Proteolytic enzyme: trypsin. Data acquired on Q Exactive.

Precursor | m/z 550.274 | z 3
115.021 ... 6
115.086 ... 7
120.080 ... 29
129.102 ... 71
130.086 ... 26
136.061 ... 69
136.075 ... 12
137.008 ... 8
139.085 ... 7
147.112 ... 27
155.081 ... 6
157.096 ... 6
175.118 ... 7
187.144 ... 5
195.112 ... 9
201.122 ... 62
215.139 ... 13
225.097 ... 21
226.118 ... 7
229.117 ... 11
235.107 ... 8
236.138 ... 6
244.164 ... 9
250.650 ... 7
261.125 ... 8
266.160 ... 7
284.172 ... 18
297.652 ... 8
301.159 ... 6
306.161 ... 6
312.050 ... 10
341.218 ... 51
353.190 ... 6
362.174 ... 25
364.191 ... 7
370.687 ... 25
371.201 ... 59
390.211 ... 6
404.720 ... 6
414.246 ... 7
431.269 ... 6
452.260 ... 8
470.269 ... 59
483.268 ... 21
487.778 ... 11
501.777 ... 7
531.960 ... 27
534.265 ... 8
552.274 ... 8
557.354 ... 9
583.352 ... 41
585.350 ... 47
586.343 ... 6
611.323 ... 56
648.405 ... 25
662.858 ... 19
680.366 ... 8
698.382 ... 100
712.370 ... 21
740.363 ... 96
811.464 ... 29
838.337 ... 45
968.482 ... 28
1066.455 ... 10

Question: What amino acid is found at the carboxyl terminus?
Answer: Lysine, i.e. K.

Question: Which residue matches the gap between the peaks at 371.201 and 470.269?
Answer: The difference is 99.068, which corresponds to valine (V), residue mass 99.068.

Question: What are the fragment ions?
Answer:
147.112 y1
284.172 y2
371.201 y3
470.269 y4
583.352 y5
698.382 y6
811.464 y7
301.159 b3
414.246 b4
838.337 b7
1066.455 b9
129.102 y1-18
130.086 y1-17
266.160 y2-18
353.190 y3-18
452.260 y4-18
680.366 y6-18
483.268 b5-98
611.323 b6-98
306.161 b6-98^2
740.363 b7-98
370.687 b7-98^2
968.482 b9-98
201.122 internal-LD-28
225.097 internal-SH
229.117 internal-LD

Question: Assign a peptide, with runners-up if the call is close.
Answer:
#1 SGRLS[Phospho]QELDLVSHK - 98%